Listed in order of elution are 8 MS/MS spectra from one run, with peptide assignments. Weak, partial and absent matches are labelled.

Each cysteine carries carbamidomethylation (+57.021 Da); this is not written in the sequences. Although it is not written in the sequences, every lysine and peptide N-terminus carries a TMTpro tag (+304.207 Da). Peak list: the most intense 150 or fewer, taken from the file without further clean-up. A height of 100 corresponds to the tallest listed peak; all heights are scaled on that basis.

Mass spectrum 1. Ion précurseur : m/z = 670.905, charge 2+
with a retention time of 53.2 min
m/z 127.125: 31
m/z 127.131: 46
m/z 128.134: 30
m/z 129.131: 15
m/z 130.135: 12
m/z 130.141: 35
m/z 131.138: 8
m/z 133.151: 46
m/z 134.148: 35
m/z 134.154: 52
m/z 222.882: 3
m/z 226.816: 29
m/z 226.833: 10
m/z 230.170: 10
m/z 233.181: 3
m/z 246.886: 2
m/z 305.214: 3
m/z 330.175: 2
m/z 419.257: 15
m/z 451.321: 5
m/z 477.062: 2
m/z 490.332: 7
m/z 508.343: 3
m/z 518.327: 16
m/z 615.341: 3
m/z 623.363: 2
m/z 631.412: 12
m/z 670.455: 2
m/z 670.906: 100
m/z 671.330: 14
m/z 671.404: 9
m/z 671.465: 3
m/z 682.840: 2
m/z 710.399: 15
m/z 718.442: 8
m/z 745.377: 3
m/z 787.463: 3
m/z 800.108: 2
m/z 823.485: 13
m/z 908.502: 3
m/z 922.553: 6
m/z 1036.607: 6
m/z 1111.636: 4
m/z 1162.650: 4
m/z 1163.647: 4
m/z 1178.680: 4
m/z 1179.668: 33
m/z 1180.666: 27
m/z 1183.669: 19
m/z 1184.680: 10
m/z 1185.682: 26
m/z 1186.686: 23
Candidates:
1. NVLSS(+27.99)GK [good, 90%]
Theoretical neutral mass: 1339.7957 Da
Backbone bonds with an ion: 6 of 6
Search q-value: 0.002
Ion assignments: 670.906 -> parent(2+); 134.154 -> tag reporter; 127.131 -> tag reporter; 133.151 -> tag reporter; 130.141 -> tag reporter; 134.148 -> tag reporter; 127.125 -> tag reporter; 128.134 -> tag reporter; 518.327 -> b2; 419.257 -> b1; 129.131 -> tag reporter; 710.399 -> y4; 823.485 -> y5; 631.412 -> b3; 130.135 -> tag reporter; 671.404 -> parent(2+)+i; 131.138 -> tag reporter; 718.442 -> b4; 490.332 -> a2; 922.553 -> y6; 451.321 -> y1; 305.214 -> tag ion; 508.343 -> y2; 623.363 -> y3

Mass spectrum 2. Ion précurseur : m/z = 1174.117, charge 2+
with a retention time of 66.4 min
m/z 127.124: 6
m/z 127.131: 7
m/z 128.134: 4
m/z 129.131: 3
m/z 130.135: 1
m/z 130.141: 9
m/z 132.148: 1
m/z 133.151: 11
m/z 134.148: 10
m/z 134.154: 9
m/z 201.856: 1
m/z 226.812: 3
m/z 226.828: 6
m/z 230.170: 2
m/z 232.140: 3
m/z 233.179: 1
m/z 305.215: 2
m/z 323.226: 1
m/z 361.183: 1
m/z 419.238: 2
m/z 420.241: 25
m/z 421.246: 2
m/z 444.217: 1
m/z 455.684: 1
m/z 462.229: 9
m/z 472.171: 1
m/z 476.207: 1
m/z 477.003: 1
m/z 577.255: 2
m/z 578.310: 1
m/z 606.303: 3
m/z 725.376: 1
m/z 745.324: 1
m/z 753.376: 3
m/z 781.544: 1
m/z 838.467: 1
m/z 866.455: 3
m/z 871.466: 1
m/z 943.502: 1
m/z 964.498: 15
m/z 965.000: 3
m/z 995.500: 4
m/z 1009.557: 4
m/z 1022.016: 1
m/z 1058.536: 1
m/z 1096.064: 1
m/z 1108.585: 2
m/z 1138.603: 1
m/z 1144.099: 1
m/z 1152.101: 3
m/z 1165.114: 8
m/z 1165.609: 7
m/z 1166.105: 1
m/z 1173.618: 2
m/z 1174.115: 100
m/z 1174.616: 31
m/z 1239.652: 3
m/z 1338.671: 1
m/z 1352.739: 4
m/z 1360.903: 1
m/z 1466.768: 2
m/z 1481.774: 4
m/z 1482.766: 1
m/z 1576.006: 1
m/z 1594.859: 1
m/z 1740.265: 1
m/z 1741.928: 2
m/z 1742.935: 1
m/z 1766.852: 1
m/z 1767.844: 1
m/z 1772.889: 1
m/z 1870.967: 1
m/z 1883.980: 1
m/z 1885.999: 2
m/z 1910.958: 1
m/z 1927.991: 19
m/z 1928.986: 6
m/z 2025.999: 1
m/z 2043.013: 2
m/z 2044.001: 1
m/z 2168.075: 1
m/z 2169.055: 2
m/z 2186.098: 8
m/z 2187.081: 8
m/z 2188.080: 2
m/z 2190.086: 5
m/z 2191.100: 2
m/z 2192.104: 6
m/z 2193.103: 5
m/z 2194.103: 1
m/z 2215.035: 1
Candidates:
1. N(+0.98)GEFIEITEKDTEGR [firm, 99%]
Theoretical neutral mass: 2346.2200 Da
Backbone bonds with an ion: 13 of 14
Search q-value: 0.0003
Ion assignments: 1174.115 -> parent(2+); 1174.616 -> parent(2+)+i; 420.241 -> b1; 1927.991 -> y14; 964.498 -> y14(2+); 133.151 -> tag reporter; 134.148 -> tag reporter; 134.154 -> tag reporter; 462.229 -> y4; 130.141 -> tag reporter; 1165.114 -> parent-18(2+); 1165.609 -> parent-18(2+)+i; 127.131 -> tag reporter; 127.124 -> tag reporter; 1928.986 -> y14+i; 128.134 -> tag reporter; 1009.557 -> y6; 1352.739 -> y9; 1481.774 -> y10; 995.500 -> b6; 965.000 -> y14(2+)+i; 753.376 -> b4; 232.140 -> y2; 866.455 -> b5; 606.303 -> b3; 1239.652 -> y8; 129.131 -> tag reporter; 1885.999 -> b11; 305.215 -> tag ion; 577.255 -> y5; 1108.585 -> b7; 421.246 -> b1+i; 1741.928 -> y12; 1166.105 -> parent-18(2+)+2i; 1910.958 -> y14-17; 1594.859 -> y11; 1138.603 -> y7; 1870.967 -> y13; 130.135 -> tag reporter; 838.467 -> a5; 871.466 -> y12(2+); 725.376 -> a4; 1338.671 -> b9; 132.148 -> tag reporter; 1742.935 -> y12+i; 1482.766 -> y10+i; 943.502 -> b11(2+); 361.183 -> y3; 444.217 -> y4-18; 578.310 -> a3

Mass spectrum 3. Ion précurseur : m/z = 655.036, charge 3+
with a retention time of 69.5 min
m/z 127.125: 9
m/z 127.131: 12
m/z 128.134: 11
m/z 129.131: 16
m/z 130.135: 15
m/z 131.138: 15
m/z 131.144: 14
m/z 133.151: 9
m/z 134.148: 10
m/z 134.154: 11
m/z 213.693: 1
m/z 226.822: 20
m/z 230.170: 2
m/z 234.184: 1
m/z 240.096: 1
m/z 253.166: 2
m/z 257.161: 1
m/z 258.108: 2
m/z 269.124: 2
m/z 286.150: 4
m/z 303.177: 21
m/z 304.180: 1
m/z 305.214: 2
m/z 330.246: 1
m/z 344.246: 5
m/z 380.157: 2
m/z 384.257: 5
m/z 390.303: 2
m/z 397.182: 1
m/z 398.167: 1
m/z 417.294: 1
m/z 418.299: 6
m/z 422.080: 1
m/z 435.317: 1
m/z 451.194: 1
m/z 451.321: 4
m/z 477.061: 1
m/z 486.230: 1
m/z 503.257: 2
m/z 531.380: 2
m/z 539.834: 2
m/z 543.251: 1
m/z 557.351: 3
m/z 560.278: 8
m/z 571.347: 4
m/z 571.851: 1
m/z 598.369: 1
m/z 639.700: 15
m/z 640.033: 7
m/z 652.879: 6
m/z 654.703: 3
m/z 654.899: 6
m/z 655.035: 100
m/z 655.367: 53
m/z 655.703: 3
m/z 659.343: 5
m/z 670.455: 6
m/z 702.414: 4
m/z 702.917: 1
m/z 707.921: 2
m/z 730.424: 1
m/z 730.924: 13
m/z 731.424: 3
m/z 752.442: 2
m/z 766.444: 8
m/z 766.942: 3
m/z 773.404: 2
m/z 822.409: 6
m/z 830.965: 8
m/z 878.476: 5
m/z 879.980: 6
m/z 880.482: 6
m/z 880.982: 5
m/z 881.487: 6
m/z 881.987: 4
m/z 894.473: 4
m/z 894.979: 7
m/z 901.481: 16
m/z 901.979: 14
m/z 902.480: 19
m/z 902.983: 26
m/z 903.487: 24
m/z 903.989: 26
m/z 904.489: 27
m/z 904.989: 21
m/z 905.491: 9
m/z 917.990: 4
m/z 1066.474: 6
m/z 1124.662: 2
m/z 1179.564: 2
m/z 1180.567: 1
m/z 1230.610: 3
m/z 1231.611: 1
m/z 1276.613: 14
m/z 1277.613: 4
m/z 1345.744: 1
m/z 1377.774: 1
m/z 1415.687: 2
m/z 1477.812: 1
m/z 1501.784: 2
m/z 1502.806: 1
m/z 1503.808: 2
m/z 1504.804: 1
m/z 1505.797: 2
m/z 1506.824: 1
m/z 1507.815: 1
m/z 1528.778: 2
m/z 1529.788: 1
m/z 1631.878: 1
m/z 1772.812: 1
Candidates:
1. IIRPLS(+27.99)EYVGAEQR [good, 90%]
Theoretical neutral mass: 1962.0859 Da
Backbone bonds with an ion: 11 of 13
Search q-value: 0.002
Ion assignments: 655.035 -> parent(3+); 655.367 -> parent(3+)+i; 303.177 -> y2; 129.131 -> tag reporter; 131.138 -> tag reporter; 130.135 -> tag reporter; 131.144 -> tag reporter; 1276.613 -> y11; 730.924 -> b10(2+); 127.131 -> tag reporter; 128.134 -> tag reporter; 134.154 -> tag reporter; 134.148 -> tag reporter; 133.151 -> tag reporter; 127.125 -> tag reporter; 830.965 -> b12(2+); 766.444 -> b11(2+); 560.278 -> y5; 652.879 -> b8(2+); 418.299 -> b1; 822.409 -> y7; 670.455 -> b3-17; 1066.474 -> y9; 344.246 -> b3(2+); 659.343 -> y6; 384.257 -> b4-17(2+); 571.347 -> b7(2+); 702.414 -> b9(2+); 1277.613 -> y11+i; 286.150 -> y2-17; 731.424 -> b10(2+)+i; 766.942 -> b11(2+)+i; 655.703 -> parent(3+)+2i; 305.214 -> tag ion; 1528.778 -> y13-17; 531.380 -> b2; 1415.687 -> y12-17; 503.257 -> y4; 390.303 -> a1; 1179.564 -> y10; 1124.662 -> b7-17; 258.108 -> EQ internal; 773.404 -> y13(2+); 702.917 -> b9(2+)+i; 1529.788 -> y13-17+i; 486.230 -> y4-17; 543.251 -> y5-17; 240.096 -> EQ-18 internal; 571.851 -> b7(2+)+i; 1180.567 -> y10+i; 304.180 -> y2+i

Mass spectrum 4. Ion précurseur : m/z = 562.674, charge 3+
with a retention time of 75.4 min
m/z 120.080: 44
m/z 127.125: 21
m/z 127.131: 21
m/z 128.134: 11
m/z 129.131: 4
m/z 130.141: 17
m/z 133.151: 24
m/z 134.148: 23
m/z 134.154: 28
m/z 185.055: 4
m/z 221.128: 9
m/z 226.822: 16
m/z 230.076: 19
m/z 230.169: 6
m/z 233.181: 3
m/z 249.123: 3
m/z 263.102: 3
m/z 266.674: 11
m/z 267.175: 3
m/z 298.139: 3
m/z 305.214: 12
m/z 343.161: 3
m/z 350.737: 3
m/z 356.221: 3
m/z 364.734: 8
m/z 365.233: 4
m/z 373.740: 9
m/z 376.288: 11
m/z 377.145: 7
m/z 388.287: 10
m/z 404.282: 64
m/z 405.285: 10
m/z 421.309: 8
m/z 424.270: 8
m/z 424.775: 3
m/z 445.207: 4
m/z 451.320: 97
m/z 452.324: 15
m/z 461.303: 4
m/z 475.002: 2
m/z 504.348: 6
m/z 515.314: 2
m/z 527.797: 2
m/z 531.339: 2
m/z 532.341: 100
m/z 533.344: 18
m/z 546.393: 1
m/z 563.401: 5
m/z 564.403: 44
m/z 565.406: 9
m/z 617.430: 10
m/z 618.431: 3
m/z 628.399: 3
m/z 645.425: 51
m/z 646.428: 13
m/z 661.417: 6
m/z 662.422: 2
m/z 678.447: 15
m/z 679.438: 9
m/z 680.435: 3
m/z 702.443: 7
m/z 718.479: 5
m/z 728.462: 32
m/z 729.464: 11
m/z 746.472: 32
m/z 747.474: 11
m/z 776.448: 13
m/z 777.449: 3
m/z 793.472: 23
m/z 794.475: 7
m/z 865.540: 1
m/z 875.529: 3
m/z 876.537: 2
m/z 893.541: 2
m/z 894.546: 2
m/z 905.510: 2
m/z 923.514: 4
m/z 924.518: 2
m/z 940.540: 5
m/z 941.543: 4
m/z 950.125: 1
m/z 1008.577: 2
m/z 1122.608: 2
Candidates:
1. VQLTFN(+0.98)NLK [tentative, 60%]
2. VQITFN(+0.98)NLK [speculative, 25%]
3. VQLTFNN(+0.98)LK [speculative, 10%]
Ion assignments, assuming the first: 532.341 -> b2; 451.320 -> y1; 404.282 -> b1; 645.425 -> b3; 564.403 -> y2; 120.080 -> immonium F; 746.472 -> b4; 728.462 -> b4-18; 134.154 -> tag reporter; 133.151 -> tag reporter; 793.472 -> y4; 134.148 -> tag reporter; 127.125 -> tag reporter; 127.131 -> tag reporter; 230.076 -> N(+0.98)N internal; 533.344 -> b2+i; 130.141 -> tag reporter; 452.324 -> y1+i; 678.447 -> y3; 776.448 -> y4-17; 646.428 -> b3+i; 305.214 -> tag ion; 729.464 -> b4-18+i; 747.474 -> b4+i; 128.134 -> tag reporter; 376.288 -> a1; 617.430 -> a3; 405.285 -> b1+i; 565.406 -> y2+i; 221.128 -> TF-28 internal; 377.145 -> FN(+0.98)N internal; 794.475 -> y4+i; 504.348 -> a2; 661.417 -> y3-17; 940.540 -> y5; 718.479 -> a4; 941.543 -> y5+i; 129.131 -> tag reporter; 923.514 -> y5-17; 875.529 -> b5-18; 263.102 -> FN(+0.98) internal; 777.449 -> y4-17+i; 343.161 -> N(+0.98)NL internal; 249.123 -> TF internal; 628.399 -> b3-17; 618.431 -> a3+i; 893.541 -> b5; 894.546 -> b5+i; 876.537 -> b5-18+i; 662.422 -> y3-17+i; 1008.577 -> b6; 1122.608 -> b7; 515.314 -> b2-17; 924.518 -> y5-17+i; 546.393 -> y2-18; 865.540 -> a5

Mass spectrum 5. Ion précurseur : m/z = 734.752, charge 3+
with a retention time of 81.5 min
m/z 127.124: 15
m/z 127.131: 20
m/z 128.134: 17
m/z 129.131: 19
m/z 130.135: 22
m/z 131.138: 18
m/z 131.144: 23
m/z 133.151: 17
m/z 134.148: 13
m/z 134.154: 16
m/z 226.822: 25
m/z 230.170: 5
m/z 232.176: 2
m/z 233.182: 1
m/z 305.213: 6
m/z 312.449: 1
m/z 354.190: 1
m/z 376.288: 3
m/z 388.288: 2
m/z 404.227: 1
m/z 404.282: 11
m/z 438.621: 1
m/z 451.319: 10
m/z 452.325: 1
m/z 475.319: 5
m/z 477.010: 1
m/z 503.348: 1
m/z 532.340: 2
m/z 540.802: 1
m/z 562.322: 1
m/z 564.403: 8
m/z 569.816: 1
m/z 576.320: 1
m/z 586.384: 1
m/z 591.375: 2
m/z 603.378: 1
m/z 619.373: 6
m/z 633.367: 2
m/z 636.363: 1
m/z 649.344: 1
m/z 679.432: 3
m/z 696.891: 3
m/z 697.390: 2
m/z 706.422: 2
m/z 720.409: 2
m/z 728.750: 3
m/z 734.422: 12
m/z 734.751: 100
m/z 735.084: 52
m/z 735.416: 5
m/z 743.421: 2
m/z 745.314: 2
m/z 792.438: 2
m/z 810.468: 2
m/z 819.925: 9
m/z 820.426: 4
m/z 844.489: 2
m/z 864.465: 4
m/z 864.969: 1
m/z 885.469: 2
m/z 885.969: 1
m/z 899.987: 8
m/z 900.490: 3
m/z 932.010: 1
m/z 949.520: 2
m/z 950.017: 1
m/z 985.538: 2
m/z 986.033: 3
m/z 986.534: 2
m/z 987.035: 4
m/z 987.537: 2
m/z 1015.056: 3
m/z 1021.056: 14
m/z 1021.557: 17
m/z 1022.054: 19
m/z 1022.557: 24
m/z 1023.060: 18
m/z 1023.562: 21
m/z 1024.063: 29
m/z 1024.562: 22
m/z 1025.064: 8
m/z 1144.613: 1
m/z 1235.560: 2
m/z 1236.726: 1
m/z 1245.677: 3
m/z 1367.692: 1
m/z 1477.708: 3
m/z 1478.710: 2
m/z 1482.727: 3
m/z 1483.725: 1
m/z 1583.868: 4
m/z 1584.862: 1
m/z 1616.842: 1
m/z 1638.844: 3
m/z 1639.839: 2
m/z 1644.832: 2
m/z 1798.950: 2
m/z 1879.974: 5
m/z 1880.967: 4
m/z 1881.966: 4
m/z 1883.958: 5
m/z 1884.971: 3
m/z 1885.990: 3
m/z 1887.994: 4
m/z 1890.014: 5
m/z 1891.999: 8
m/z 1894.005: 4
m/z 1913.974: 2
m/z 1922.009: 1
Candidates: unknown

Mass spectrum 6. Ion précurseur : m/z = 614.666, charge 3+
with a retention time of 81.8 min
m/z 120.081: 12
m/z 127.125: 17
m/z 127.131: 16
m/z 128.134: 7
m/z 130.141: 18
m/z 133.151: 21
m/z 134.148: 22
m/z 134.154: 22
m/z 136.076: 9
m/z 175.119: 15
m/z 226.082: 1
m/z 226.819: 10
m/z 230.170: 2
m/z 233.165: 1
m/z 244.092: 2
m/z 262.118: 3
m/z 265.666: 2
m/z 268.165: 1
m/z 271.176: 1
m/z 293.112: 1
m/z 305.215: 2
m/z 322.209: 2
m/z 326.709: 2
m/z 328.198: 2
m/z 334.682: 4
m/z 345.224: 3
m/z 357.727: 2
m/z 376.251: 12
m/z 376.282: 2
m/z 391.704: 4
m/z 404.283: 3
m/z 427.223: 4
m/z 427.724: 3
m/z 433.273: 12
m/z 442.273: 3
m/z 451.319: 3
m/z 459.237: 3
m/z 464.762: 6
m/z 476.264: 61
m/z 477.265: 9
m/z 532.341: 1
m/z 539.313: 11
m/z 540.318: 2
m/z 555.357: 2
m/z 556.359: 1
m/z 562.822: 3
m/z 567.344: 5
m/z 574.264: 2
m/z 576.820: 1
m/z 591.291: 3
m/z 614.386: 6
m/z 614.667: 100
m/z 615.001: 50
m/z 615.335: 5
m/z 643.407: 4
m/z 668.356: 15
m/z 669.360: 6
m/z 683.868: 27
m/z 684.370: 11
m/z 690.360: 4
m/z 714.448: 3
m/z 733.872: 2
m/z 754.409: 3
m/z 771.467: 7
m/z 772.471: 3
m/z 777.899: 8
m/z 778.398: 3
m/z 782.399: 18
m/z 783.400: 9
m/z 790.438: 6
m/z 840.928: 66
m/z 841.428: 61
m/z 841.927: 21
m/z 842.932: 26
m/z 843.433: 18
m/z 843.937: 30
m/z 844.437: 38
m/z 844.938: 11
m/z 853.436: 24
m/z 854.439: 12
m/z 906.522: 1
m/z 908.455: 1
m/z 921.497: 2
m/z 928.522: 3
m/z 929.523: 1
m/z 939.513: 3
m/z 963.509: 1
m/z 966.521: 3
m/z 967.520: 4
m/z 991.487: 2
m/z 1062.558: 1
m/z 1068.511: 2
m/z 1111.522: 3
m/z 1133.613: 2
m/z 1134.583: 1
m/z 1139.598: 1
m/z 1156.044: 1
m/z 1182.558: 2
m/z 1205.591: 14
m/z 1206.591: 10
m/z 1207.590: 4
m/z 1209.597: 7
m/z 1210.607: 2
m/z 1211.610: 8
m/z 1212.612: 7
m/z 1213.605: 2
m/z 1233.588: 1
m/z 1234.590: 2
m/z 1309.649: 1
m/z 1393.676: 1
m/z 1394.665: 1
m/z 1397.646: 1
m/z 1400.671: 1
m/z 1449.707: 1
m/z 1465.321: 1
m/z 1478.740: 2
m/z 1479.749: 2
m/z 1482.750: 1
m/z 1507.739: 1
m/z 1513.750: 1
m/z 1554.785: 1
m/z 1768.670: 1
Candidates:
1. AGPLAGYPVVDMGIR plus a sodium ion in place of a proton (+21.982 Da), site not determined [good, 90%]
Ion assignments: 614.667 -> parent(3+); 476.264 -> y4; 615.001 -> parent(3+)+i; 134.154 -> tag reporter; 134.148 -> tag reporter; 133.151 -> tag reporter; 130.141 -> tag reporter; 127.125 -> tag reporter; 127.131 -> tag reporter; 175.119 -> y1; 433.273 -> b2; 376.251 -> b1; 136.076 -> immonium Y; 477.265 -> y4+i; 771.467 -> b6; 128.134 -> tag reporter; 615.335 -> parent(3+)+2i; 643.407 -> b4; 459.237 -> y4-17; 1111.522 -> y10-17; 345.224 -> y3; 591.291 -> y11-18(2+); 772.471 -> b6+i; 714.448 -> b5; 305.215 -> tag ion; 733.872 -> y14(2+); 328.198 -> y3-17; 921.497 -> parent(2+); 1182.558 -> y11-17; 268.165 -> GPL internal; 908.455 -> y8; 1449.707 -> y14-17; 1554.785 -> b13; 271.176 -> y2-17

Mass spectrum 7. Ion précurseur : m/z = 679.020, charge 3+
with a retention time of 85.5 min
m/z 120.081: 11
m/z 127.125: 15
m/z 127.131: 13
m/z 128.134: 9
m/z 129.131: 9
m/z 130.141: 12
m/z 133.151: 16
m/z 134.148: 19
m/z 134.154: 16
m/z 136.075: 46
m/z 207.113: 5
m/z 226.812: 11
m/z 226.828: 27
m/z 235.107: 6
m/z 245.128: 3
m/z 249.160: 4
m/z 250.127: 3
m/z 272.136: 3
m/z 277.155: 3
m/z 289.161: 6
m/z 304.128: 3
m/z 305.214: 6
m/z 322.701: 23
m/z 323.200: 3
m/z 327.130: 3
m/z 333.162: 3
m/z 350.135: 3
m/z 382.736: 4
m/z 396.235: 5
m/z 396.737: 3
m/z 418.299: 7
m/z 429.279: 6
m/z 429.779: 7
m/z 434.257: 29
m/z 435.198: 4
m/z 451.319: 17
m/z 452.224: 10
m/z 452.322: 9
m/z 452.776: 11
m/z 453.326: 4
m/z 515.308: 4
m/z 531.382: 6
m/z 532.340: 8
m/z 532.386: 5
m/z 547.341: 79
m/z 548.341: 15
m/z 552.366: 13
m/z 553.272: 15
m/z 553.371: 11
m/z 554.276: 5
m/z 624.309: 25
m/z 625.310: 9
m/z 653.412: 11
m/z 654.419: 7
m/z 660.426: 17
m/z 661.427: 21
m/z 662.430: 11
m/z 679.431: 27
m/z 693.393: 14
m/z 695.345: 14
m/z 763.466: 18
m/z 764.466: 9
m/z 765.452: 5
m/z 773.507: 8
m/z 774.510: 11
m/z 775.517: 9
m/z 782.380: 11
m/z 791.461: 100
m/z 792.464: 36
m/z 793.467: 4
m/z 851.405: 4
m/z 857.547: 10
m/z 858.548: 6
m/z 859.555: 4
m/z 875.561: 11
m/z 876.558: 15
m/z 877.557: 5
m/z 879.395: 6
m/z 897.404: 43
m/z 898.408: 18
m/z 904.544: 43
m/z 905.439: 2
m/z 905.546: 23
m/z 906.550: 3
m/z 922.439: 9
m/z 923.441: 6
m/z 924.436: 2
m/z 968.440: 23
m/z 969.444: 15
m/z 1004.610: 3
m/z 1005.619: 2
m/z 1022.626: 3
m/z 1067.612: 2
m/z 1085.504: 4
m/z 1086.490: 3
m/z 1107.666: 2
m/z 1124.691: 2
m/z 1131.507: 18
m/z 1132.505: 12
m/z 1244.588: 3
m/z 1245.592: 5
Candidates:
1. EIPFLYAS(+27.99)SAATYGGR [good, 85%]
Theoretical neutral mass: 2034.0383 Da
Backbone bonds with an ion: 12 of 15
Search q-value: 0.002
Ion assignments: 791.461 -> b4; 547.341 -> b2; 136.075 -> immonium Y; 897.404 -> y9; 904.544 -> b5; 792.464 -> b4+i; 434.257 -> b1; 624.309 -> y6; 905.546 -> b5+i; 968.440 -> y10; 134.148 -> tag reporter; 763.466 -> a4; 898.408 -> y9+i; 1131.507 -> y11; 133.151 -> tag reporter; 134.154 -> tag reporter; 548.341 -> b2+i; 969.444 -> y10+i; 127.125 -> tag reporter; 553.272 -> y5; 695.345 -> y7; 127.131 -> tag reporter; 1132.505 -> y11+i; 130.141 -> tag reporter; 120.081 -> immonium F; 782.380 -> y8; 452.224 -> y4; 129.131 -> tag reporter; 128.134 -> tag reporter; 625.310 -> y6+i; 764.466 -> a4+i; 289.161 -> y3; 305.214 -> tag ion; 879.395 -> y9-18; 235.107 -> YA internal; 207.113 -> YA-28 internal; 1245.592 -> y12+i; 554.276 -> y5+i; 249.160 -> LY-28 internal; 435.198 -> y4-17; 793.467 -> b4+2i; 1244.588 -> y12; 272.136 -> y3-17; 350.135 -> YAS(+27.99) internal; 277.155 -> LY internal; 906.550 -> b5+2i; 245.128 -> PF internal; 1067.612 -> b6

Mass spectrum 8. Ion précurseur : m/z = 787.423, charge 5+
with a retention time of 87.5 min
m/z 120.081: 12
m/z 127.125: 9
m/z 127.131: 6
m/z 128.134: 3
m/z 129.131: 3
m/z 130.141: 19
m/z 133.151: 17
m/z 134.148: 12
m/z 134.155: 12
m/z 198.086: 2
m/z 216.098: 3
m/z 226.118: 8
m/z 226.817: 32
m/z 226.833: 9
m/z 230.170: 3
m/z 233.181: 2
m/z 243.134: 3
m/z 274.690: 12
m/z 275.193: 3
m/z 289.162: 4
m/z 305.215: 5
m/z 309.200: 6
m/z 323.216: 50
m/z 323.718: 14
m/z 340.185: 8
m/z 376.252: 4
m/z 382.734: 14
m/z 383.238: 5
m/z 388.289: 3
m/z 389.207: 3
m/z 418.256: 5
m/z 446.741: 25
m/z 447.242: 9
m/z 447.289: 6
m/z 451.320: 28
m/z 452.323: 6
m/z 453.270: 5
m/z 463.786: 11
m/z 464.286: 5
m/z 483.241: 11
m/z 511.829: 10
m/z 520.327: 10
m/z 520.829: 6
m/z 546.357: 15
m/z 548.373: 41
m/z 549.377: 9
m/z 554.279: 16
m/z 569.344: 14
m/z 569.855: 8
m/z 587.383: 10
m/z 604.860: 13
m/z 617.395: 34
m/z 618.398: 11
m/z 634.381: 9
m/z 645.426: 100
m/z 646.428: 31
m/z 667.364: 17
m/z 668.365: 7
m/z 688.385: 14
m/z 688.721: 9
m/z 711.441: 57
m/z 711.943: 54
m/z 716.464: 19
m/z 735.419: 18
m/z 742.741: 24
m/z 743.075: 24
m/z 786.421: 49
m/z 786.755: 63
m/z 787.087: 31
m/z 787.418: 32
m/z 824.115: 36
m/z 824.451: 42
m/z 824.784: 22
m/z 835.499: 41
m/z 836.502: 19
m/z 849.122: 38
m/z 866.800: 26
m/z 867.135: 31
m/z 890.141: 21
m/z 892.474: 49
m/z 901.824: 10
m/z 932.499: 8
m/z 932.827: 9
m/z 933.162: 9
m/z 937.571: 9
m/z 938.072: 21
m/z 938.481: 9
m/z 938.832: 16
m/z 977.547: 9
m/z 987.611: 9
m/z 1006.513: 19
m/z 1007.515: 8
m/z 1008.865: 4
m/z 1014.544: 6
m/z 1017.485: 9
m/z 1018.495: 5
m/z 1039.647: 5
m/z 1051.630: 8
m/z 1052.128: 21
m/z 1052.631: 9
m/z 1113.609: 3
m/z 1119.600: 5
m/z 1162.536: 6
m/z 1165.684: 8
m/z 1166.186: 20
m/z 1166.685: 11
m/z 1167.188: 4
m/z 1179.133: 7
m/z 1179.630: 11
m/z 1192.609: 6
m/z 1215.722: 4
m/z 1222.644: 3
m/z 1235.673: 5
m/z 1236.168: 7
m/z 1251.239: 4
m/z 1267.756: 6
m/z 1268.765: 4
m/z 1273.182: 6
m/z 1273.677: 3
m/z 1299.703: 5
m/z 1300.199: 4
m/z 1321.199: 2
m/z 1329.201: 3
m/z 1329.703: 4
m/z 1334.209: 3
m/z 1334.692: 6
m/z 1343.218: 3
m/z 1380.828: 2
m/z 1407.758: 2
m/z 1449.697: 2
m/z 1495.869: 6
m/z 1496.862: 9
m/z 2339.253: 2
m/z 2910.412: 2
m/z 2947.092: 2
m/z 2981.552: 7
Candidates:
1. KVADDAPLMERVEYMLQSQINPQLAGHGGR isolated at M+1 [firm, 99%]
Theoretical neutral mass: 3931.0694 Da
Backbone bonds with an ion: 16 of 29
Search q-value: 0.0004
Ion assignments: 892.474 -> y9; 824.451 -> b16(3+)+i; 824.115 -> b16(3+); 867.135 -> b17(3+)+i; 866.800 -> b17(3+); 446.741 -> y9(2+); 743.075 -> b14(3+)+i; 742.741 -> b14(3+); 824.784 -> b16(3+)+2i; 130.141 -> tag reporter; 1006.513 -> y10; 133.151 -> tag reporter; 667.364 -> y7; 554.279 -> y6; 688.385 -> b13(3+); 569.344 -> b5(2+); 604.860 -> b6(2+); 134.148 -> tag reporter; 134.155 -> tag reporter; 1179.630 -> b15(2+)+i; 483.241 -> y5; 511.829 -> b4(2+); 447.242 -> y9(2+)+i; 688.721 -> b13(3+)+i; 127.125 -> tag reporter; 1007.515 -> y10+i; 668.365 -> y7+i; 1236.168 -> b16(2+)+i; 1179.133 -> b15(2+); 1334.692 -> y13; 127.131 -> tag reporter; 305.215 -> tag ion; 1235.673 -> b16(2+); 1119.600 -> y11; 1299.703 -> b17(2+); 289.162 -> y3; 1300.199 -> b17(2+)+i; 128.134 -> tag reporter; 1343.218 -> b18(2+); 1334.209 -> b18-18(2+); 1113.609 -> b14(2+); 129.131 -> tag reporter; 2339.253 -> b15-18; 2910.412 -> y26

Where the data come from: Digestion was done with trypsin. Measured on Orbitrap Fusion Lumos.